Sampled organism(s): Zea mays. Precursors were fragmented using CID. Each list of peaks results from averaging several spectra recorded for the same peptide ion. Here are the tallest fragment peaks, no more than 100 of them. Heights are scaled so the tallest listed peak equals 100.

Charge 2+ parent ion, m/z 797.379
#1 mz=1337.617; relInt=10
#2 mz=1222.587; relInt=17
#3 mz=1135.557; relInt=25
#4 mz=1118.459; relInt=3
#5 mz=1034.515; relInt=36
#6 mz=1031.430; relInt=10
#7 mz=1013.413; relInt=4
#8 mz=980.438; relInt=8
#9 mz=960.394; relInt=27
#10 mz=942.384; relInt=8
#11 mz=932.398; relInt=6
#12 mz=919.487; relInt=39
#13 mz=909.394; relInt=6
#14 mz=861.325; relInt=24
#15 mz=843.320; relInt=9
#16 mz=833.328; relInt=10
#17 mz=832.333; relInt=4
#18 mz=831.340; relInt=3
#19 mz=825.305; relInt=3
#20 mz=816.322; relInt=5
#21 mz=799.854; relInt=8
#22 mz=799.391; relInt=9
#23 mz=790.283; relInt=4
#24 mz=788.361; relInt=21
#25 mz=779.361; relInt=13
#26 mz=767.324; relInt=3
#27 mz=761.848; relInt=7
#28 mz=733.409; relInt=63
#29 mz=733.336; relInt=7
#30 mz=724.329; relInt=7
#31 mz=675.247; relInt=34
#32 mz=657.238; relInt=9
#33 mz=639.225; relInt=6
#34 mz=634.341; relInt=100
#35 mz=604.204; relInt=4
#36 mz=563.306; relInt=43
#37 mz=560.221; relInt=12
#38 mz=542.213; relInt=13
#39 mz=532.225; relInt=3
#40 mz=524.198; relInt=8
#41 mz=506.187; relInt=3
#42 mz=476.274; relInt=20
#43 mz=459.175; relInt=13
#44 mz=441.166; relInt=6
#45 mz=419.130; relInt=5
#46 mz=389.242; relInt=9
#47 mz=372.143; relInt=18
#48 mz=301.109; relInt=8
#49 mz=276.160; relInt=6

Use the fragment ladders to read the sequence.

The precursor at m/z 797.379 with charge 2+ has a neutral mass of 1592.743 Da.

y series from the C-terminal end, starting value H2O + H+ (19.018):
y2 276.160: +257.142 = perhaps E + K, or R + T (order unknown)
y3 389.242: +113.082 = L/I
y4 476.274: +87.032 = S
y5 563.306: +87.032 = S
y6 634.341: +71.035 = A
y7 733.409: +99.068 = V
y8 919.487: +186.078 = W
y9 1034.515: +115.028 = D
y10 1135.557: +101.042 = T
y11 1222.587: +87.030 = S
y12 1337.617: +115.030 = D
End of the y ladder to MH+: 256.13 = perhaps K + Q, or Q + Q (order unknown)

b ions: N-terminus first, starting mass one proton (1.007):
b(n) 372.143: +371.136 = a stretch that the mass alone does not identify
b(n) 459.175: +87.032 = S
b(n) 560.221: +101.046 = T
b(n) 675.247: +115.026 = D
b(n) 861.325: +186.078 = W
b(n) 960.394: +99.069 = V
b(n) 1031.430: +71.036 = A
b(n) 1118.459: +87.029 = S

Partial sequence: [256.13]DSTDWVASSL[257.142]. Read L as L or I.

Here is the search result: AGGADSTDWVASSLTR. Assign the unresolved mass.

256.13 = AGGA (calculated 256.117)
257.142 = TR (calculated 257.149)
Peptide mass: 1592.743 Da (calculated).

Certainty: very high, 99%
Marked peaks: y2 (276.160) | internal GGAD (301.109) | b5 (372.143) | y3 (389.242) | internal DSTD (419.130) | b6-18 (441.166) | b6 (459.175) | y4 (476.274) | a7 (532.225) | b7-18 (542.213) | b7 (560.221) | y5 (563.306) | y6 (634.341) | b8-18 (657.238) | b8 (675.247) | y14-18^2+ (724.329) | y14^2+ (733.336) | y7 (733.409) | y15^2+ (761.848) | precursor-18^2+ (788.361) | a9 (833.328) | b9-18 (843.320) | b9 (861.325) | y8 (919.487) | a10 (932.398) | b10-18 (942.384) | b10 (960.394) | b11-18 (1013.413) | b11 (1031.430) | y9 (1034.515) | b12 (1118.459) | y10 (1135.557) | y11 (1222.587) | y12 (1337.617)